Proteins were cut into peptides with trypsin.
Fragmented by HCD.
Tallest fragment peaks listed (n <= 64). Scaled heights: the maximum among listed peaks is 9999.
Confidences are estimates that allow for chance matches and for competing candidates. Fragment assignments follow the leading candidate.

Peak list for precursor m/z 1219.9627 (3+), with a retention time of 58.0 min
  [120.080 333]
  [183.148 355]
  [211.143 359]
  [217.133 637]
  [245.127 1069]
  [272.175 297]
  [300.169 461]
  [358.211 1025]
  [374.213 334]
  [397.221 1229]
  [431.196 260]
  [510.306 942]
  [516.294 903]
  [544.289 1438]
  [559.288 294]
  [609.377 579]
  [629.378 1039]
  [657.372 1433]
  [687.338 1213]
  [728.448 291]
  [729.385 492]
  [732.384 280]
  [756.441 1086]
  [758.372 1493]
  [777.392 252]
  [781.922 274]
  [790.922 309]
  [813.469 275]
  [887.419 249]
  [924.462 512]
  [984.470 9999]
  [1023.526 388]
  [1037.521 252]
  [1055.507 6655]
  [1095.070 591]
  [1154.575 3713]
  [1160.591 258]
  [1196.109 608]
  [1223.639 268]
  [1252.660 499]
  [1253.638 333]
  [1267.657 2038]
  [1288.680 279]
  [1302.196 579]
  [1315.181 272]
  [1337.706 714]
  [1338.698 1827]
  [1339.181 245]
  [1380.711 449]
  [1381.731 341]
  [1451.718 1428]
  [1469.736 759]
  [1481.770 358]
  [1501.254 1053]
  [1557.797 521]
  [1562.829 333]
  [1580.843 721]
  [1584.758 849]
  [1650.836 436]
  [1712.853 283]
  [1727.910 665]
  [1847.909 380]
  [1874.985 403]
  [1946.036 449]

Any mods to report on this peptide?
Nope.

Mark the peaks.
immonium F 120.08
int. PI-CO 183.15
int. PI 211.14
a_2+ 217.13
b_2+ 245.13
int. IW-CO 272.18
int. IW 300.17
b_3+ 358.21
y_3+ 374.21
int. PIW 397.22
int. DMAL 431.20
int. PIWI 510.31
a_4+ 516.29
b_4+ 544.29
int. PIWIV 609.38
a_5+ 629.38
b_5+ 657.37
y_6+ 687.34
a_6+ 728.45
b_13-H2O++ 732.38
b_6+ 756.44
y_7+ 758.37
b_14-H2O++ 781.92
b_14++ 790.92
b_7+ 813.47
y_8+ 887.42
y_9+ 984.47
y_10+ 1055.51
b_19++ 1095.07
y_11+ 1154.58
b_20++ 1160.59
b_21++ 1196.11
b_22++ 1252.66
b_23++ 1302.20
y_24++ 1315.18
b_24++ 1337.71
y_13+ 1338.70
y_27++ 1451.72
y_14+ 1469.74
b_13+ 1481.77
y_28++ 1501.25
y_29++ 1557.80
b_14-H2O+ 1562.83
b_14+ 1580.84
y_15+ 1584.76
y_30++ 1650.84
y_16+ 1712.85
b_15+ 1727.91
b_16+ 1874.99

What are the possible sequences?
FPIWIVGSETHLTVFFAKDMALVAPEAPSEQAR
Match probability: 0.99

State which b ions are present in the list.
b2, b3, b4, b5, b6, b7, b13, b14, b15, b16, b19, b20, b21, b22, b23 and b24.

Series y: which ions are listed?
y3, y6, y7, y8, y9, y10, y11, y13, y14, y15, y16, y24, y27, y28, y29 and y30.

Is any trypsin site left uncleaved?
n = 1; after K18.